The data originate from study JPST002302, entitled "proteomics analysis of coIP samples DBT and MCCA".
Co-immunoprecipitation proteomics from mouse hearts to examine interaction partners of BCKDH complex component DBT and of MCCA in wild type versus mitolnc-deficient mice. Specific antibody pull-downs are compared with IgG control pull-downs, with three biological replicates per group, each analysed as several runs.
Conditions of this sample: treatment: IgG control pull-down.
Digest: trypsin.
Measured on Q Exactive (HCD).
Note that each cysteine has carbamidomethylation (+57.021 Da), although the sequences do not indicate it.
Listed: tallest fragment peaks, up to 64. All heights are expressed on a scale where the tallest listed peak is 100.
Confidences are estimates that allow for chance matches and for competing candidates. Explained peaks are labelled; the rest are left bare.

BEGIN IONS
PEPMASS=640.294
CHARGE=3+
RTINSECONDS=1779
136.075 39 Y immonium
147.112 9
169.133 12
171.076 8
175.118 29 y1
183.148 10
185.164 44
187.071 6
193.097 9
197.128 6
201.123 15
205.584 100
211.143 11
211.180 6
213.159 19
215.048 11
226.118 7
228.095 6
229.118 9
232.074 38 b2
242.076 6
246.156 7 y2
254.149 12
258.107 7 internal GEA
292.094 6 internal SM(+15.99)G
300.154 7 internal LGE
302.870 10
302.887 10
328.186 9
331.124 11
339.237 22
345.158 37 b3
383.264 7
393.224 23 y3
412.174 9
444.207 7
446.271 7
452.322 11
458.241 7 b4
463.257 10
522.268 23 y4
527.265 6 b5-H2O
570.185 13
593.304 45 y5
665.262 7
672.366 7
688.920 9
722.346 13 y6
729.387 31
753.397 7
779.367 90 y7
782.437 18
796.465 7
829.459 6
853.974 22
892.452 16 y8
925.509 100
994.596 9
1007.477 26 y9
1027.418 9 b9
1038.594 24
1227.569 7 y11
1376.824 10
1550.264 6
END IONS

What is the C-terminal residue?
R = arginine.

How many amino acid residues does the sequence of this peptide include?
Peptide length = 17 residues.

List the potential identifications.
1. ACLISM(+15.99)GYDLGEAEFAR 99%
Apparently also in the isolation window: VLDSGAPIKIPVGPETLGR, 3+, precursor 640.37. Ions: 213.159 = b2, 328.186 = b3, 446.271 = y4, 672.366 = y6, 729.387 = y7, 925.509 = y9, 994.596 = b10, 1038.594 = y10, 1376.824 = y13